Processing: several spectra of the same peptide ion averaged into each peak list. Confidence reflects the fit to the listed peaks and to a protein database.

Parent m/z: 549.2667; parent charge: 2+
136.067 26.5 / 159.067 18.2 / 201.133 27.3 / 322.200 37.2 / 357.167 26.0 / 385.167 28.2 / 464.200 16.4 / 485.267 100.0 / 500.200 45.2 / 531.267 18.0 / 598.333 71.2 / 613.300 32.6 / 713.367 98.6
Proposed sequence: Q(pyro)SSVDIYFR
ID confidence: 98%
Alternatives: -
PTMs: cyclisation to pyroglutamate on Q1
Formula: C50H72N12O16
Share of listed intensity explained: 76%
Backbone bonds with an ion: 4 of 8
Protein: Glutamate receptor ionotropic, NMDA 1 (Grin1, P35439)
Position in protein: 686-694
Assignments: 322.200 = y2, 385.167 = b4, 485.267 = y3, 500.200 = b5, 598.333 = y4, 613.300 = b6, 713.367 = y5

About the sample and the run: The sample under study is from Rattus norvegicus. Fragmented by CID.